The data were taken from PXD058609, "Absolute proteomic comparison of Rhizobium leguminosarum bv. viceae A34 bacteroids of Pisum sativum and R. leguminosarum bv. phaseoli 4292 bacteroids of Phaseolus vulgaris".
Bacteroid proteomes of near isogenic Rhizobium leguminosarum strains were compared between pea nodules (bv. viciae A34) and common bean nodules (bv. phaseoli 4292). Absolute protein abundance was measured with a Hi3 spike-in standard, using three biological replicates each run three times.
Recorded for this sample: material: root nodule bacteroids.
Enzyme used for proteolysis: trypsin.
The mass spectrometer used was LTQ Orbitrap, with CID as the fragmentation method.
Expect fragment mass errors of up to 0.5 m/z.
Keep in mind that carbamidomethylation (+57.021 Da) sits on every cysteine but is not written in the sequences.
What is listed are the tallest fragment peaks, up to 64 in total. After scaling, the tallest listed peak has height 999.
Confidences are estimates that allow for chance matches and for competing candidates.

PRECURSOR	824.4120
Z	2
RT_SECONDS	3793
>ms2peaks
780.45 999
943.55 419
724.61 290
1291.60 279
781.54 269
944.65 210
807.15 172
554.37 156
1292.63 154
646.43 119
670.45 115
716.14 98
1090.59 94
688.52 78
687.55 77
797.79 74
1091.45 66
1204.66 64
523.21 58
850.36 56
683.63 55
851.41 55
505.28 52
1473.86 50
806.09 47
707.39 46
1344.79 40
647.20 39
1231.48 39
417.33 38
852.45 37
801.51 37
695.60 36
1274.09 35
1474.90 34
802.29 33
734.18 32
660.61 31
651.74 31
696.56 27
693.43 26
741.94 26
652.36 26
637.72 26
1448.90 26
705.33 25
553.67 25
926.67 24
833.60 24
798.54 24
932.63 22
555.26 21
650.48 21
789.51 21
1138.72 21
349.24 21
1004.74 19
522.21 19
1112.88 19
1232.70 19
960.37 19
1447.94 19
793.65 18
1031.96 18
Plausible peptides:
1. SIGVSNFYPEHLER (99%)
Monoisotopic mass: 1646.8053 Da
Mass error: +2.5 ppm
Explained intensity: 66%
Cleavages seen: 10 of 13
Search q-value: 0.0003
Residues the ladder does not order: S1-I2, G3-V4, P9-E10
Annotation: y3 417.33, y4 554.37, y4 M+1 555.26, y10^2 646.43, b7-NH3 688.52, b7 705.33, y12^2 724.61, y6 780.45, y6 M+1 781.54, y7 943.55, y7 M+1 944.65, y8 1090.59, y8 M+1 1091.45, y9 1204.66, y10 1291.60, y10 M+1 1292.63, b12 1344.79, b13 1473.86, b13 M+1 1474.90